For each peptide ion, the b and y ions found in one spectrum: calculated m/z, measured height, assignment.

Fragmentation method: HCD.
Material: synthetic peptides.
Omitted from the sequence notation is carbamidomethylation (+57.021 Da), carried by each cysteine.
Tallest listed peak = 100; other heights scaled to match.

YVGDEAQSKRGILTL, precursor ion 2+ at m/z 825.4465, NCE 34
132.102,4.7 (y1)
233.150,30.3 (y2)
263.139,49.0 (b2)
320.160,10.8 (b3)
346.234,2.8 (y3)
435.187,13.4 (b4)
543.835,9.2 (y10++)
564.230,5.0 (b5)
567.781,1.4 (b10++)
596.291,3.7 (b11++)
608.356,16.4 (y11++)
635.267,2.9 (b6)
652.833,6.6 (b12++)
665.870,6.5 (y12++)
672.440,17.0 (y6)
694.381,37.8 (y13++)
709.375,7.8 (b13++)
743.915,20.5 (y14++)
759.899,4.4 (b14++)
763.326,1.7 (b7)
800.535,14.1 (y7)
887.567,41.9 (y8)
1015.626,34.3 (y9)
1086.663,42.3 (y10)
1191.575,2.0 (b11)
1215.706,28.9 (y11)
1304.659,5.2 (b12)
1330.733,9.8 (y12)
1387.754,100.0 (y13)
1417.743,3.8 (b13)
1486.822,5.1 (y14)

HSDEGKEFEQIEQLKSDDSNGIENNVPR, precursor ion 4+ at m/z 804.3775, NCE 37
175.119,16.1 (y1)
186.124,8.5 (y3++)
225.098,29.3 (b2)
272.172,67.4 (y2)
300.167,0.9 (y5++)
327.646,0.7 (b6++)
340.125,18.4 (b3)
364.688,0.8 (y6++)
371.240,14.1 (y3)
392.167,7.1 (b7++)
421.230,0.8 (y7++)
465.701,5.1 (b8++)
469.168,13.1 (b4)
485.283,19.7 (y4)
526.189,14.5 (b5)
530.223,6.4 (b9++)
594.252,10.6 (b10++)
599.326,56.3 (y5)
650.794,7.4 (b11++)
654.284,12.8 (b6)
667.645,2.6 (b17+++)
705.987,1.2 (b18+++)
715.315,7.9 (b12++)
728.369,100.0 (y6)
772.869,4.4 (y14++)
773.012,1.0 (b20+++)
779.344,8.4 (b13++)
783.327,6.0 (b7)
829.411,1.9 (y15++)
835.886,4.3 (b14++)
841.453,13.9 (y7)
898.474,37.2 (y8)
899.934,0.8 (b15++)
930.395,4.4 (b8)
943.450,2.0 (b16++)
957.961,1.4 (y17++)
997.471,1.7 (y26+++)
1000.963,1.0 (b17++)
1012.517,7.7 (y9)
1014.503,3.6 (y18++)
1058.477,1.3 (b18++)
1059.438,7.3 (b9)
1099.549,12.0 (y10)
1101.993,0.7 (b19++)
1187.496,7.3 (b10)
1187.525,7.3 (b21++)
1214.576,5.6 (y11)
1216.588,2.5 (y21++)
1300.580,3.3 (b11)
1329.603,4.3 (y12)
1416.635,12.5 (y13)
1429.623,2.5 (b12)
1544.730,3.8 (y14)
1557.682,1.4 (b13)
1657.814,1.4 (y15)
1670.766,1.6 (b14)

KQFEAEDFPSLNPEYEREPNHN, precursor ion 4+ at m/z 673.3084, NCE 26
133.061,7.0 (y1)
257.161,1.3 (b2)
270.120,1.8 (y2)
367.179,1.3 (b6++)
404.229,1.9 (b3)
424.693,4.4 (b7++)
428.858,2.1 (y10+++)
481.215,1.7 (y4)
498.227,1.8 (b8++)
529.736,0.9 (y8++)
533.272,3.6 (b4)
546.753,1.3 (b9++)
565.929,56.5 (y14+++)
604.309,6.6 (b5)
614.952,5.1 (y15+++)
642.784,18.7 (y10++)
699.805,12.3 (y11++)
733.352,5.2 (b6)
756.347,9.6 (y12++)
766.359,1.7 (y6)
799.863,17.5 (y13++)
848.378,100.0 (b7)
848.390,100.0 (y14++)
921.924,1.8 (y15++)
979.437,2.3 (y16++)
995.447,16.1 (b8)
1179.532,1.1 (b10)
1284.560,2.4 (y10)